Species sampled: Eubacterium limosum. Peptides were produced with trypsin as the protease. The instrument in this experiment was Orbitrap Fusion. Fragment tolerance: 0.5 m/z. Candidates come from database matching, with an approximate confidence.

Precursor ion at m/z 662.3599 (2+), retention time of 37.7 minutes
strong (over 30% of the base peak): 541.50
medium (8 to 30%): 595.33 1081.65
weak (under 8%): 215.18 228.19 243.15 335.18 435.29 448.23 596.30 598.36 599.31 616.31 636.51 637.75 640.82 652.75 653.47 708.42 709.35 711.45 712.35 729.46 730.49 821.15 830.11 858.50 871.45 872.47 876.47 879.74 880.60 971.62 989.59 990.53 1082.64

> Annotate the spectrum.
215.18: a2 | 243.15: b2 | 335.18: y2 | 435.29: b4-18 | 448.23: y3 | 541.50: y8^2 | 595.33: y4 | 596.30: y4+i | 598.36: b5-18 | 599.31: b5-18+i | 616.31: b5 | 653.47: precursor-18^2 | 708.42: y5 | 709.35: y5+i | 711.45: b6-18 | 712.35: b6-18+i | 729.46: b6 | 730.49: b6+i | 858.50: b7-18 | 871.45: y6 | 872.47: y6+i | 876.47: b7 | 971.62: b8-18 | 989.59: b8 | 990.53: b8+i | 1081.65: y8 | 1082.64: y8+i

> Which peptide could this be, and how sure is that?
EIPLYLFIC(cam)R (99%)